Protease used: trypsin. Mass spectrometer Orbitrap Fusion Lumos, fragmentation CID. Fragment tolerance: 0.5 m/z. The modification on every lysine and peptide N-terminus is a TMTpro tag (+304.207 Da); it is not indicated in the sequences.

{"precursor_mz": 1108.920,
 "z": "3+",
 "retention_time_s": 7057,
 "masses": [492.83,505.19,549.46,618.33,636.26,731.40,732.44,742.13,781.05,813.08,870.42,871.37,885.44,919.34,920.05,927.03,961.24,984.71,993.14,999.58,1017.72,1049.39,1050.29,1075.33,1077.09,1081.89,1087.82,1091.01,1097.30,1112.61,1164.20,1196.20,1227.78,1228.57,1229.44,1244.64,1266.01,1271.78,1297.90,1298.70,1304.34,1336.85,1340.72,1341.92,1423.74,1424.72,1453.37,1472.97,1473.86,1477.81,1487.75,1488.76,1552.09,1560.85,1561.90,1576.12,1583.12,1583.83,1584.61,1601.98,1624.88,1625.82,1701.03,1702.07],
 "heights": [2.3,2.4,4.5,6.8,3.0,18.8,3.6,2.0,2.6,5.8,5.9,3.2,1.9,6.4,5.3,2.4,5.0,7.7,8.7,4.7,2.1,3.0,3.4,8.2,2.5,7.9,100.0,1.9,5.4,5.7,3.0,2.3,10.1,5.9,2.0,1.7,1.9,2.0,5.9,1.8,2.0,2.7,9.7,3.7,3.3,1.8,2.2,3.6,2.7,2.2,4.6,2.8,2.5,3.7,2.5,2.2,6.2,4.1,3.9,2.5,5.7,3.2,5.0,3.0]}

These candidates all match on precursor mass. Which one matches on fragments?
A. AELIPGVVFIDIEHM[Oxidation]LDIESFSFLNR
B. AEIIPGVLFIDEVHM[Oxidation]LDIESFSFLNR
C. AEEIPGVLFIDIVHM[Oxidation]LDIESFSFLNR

Which one? B, AEIIPGVLFIDEVHM[Oxidation]LDIESFSFLNR.

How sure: near certain, 99%
What each peak is:
636.26,y5
870.42,y7 +SF
999.58,y8 +E
1112.61,y9 +I
1227.78,y10 +D
1340.72,y11 +L
1487.75,y12 +M[Oxidation]
1624.88,y13 +H
813.08,y13++
927.03,y15++ +EV
1297.90,y22++
505.19,b2 +AE
731.40,b4 +II
1472.97,b11
1601.98,b12 +E
1701.03,b13 +V
993.14,b15++ +HM[Oxidation]
1576.12,b25++
732.44,b4 isotope
871.37,y7 isotope
1341.92,y11 isotope
1473.86,b11 isotope
1488.76,y12 isotope
1625.82,y13 isotope
1702.07,b13 isotope